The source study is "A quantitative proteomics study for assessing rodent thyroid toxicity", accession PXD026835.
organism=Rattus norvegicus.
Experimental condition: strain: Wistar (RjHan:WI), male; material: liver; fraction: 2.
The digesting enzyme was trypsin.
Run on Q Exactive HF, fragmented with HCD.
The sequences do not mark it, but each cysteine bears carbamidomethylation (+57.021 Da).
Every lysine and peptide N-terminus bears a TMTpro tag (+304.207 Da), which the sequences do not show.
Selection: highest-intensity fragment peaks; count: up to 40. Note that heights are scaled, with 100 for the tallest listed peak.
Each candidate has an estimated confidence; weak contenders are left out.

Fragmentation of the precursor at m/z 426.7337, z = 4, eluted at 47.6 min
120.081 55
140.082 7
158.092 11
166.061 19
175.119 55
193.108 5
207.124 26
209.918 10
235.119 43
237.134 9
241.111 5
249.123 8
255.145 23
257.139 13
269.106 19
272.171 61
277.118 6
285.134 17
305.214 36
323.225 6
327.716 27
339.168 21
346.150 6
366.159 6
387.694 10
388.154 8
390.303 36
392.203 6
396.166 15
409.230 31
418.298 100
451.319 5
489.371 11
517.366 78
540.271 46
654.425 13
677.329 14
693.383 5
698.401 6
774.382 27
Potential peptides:
- LVHFEPHMHPR: 0.99
PTMs: only the fixed ones
Formula: C72[13C]7H119N21[15N]2O17S
Bond coverage: 9 of 10
Ions assigned:
m/z 120.08: Imm-F
m/z 158.09: y_1-17
m/z 175.12: y_1
m/z 207.12: int(PH-28)
m/z 235.12: int(PH)
m/z 237.13: int(VH)
m/z 241.11: int(HM-28)
m/z 249.12: int(FE-28)
m/z 255.15: y_2-17
m/z 257.14: int(HF-28)
m/z 269.11: int(HM)
m/z 272.17: y_2
m/z 277.12: int(FE)
m/z 285.13: int(HF)
m/z 305.21: tag ion
m/z 327.72: b_3^2+
m/z 339.17: y_5^2+
m/z 366.16: int(PHM)
m/z 387.69: y_6^2+
m/z 390.30: a_1
m/z 392.20: y_3-17
m/z 409.23: y_3
m/z 418.30: b_1
m/z 489.37: a_2
m/z 517.37: b_2
m/z 540.27: y_4
m/z 654.43: b_3
m/z 677.33: y_5
m/z 774.38: y_6